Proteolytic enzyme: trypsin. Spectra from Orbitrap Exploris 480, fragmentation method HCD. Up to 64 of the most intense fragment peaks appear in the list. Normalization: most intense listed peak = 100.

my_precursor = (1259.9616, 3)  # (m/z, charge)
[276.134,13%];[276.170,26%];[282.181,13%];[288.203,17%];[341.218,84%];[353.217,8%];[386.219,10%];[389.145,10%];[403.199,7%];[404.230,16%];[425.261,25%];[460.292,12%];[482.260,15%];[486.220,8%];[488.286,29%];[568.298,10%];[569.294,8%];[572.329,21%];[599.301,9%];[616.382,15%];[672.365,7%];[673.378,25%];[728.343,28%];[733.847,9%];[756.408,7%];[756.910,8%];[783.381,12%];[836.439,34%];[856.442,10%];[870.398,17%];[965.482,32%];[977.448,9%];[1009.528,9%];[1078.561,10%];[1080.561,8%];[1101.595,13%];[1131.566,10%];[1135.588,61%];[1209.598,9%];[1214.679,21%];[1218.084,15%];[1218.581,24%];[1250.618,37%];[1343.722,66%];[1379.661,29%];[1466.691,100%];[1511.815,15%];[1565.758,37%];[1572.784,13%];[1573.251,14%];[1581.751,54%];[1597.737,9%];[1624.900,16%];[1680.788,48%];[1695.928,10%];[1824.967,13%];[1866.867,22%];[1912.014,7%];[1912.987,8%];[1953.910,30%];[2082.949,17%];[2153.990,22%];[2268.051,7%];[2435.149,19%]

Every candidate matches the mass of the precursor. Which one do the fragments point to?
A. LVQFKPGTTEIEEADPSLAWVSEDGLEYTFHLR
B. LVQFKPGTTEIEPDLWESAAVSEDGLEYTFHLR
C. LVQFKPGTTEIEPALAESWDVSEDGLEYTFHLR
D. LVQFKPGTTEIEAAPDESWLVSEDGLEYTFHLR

Candidate C: LVQFKPGTTEIEPALAESWDVSEDGLEYTFHLR. Matched b and y ions: 25 for A, 25 for B, 37 for C and 25 for D.

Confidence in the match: 0.99
Marked peaks: {"int. QF": 276.134, "int. FK": 276.170, "int. PAL": 282.181, "y2": 288.203, "b3": 341.218, "int. PALA": 353.217, "int. SWD": 389.145, "int. QFK": 404.230, "y3": 425.261, "a4": 460.292, "int. PALAE": 482.260, "int. PGTTE": 486.220, "b4": 488.286, "y9^2": 568.298, "int. PALAES": 569.294, "y4": 572.329, "int. PGTTEI": 599.301, "b5": 616.382, "b12^2": 672.365, "y5": 673.378, "y12^2": 733.847, "b14^2": 756.408, "b14^2 M+1": 756.910, "y13^2": 783.381, "y6": 836.439, "y7": 965.482, "y16^2": 977.448, "y8": 1078.561, "b10": 1101.595, "y9": 1135.588, "b11": 1214.679, "y21^2": 1218.084, "y21^2 M+1": 1218.581, "y10": 1250.618, "b12": 1343.722, "y11": 1379.661, "y12": 1466.691, "b14": 1511.815, "y13": 1565.758, "y28^2": 1581.751, "b15": 1624.900, "y14": 1680.788, "b16": 1695.928, "b17": 1824.967, "y15": 1866.867, "b18": 1912.014, "y16": 1953.910, "y17": 2082.949, "y18": 2153.990, "y21": 2435.149}